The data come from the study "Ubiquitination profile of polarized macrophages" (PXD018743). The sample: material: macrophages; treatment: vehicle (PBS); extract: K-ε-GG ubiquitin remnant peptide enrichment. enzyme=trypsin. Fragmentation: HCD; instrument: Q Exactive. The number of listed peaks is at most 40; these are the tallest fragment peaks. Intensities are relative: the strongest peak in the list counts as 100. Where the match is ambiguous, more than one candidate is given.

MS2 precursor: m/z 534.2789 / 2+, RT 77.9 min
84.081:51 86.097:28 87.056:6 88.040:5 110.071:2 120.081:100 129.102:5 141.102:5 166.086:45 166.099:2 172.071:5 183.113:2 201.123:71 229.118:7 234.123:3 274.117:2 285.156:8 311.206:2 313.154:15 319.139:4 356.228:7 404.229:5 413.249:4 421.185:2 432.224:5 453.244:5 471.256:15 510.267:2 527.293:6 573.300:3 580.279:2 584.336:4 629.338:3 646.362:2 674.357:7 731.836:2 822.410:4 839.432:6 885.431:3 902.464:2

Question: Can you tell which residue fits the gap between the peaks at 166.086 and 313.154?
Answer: The residue mass of phenylalanine (F) is 147.068, which matches the gap of 147.068.

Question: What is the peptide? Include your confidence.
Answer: {"DLK[+114.0429]LGNFF": 0.98}

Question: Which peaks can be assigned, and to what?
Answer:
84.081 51 ?
86.097 28 imm L/I
87.056 6 imm N
88.040 5 a1+
110.071 2 ?
120.081 100 imm F
129.102 5 ?
141.102 5 ?
166.086 45 y1+
166.099 2 ?
172.071 5 internal-GN
183.113 2 ?
201.123 71 a2+
229.118 7 b2+
234.123 3 ?
274.117 2 ?
285.156 8 internal-LGN
311.206 2 ?
313.154 15 y2+
319.139 4 internal-GNF
356.228 7 internal-LK[+114.0429]
404.229 5 ?
413.249 4 internal-K[+114.0429]LG
421.185 2 ?
432.224 5 internal-LGNF
453.244 5 b3-H2O+
471.256 15 b3+
510.267 2 ?
527.293 6 internal-K[+114.0429]LGN
573.300 3 ?
580.279 2 y5-NH3+
584.336 4 b4+
629.338 3 ?
646.362 2 ?
674.357 7 ?
731.836 2 ?
822.410 4 y6-NH3+
839.432 6 y6+
885.431 3 ?
902.464 2 b7+

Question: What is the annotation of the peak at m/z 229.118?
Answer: The peak at m/z 229.118 is assigned to b2+, which represents the first 2 residues (DL), charge 1+.

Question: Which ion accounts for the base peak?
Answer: m/z 120.081 = imm F; the immonium ion of phenylalanine.

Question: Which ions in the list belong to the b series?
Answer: b2, b3, b4 and b7.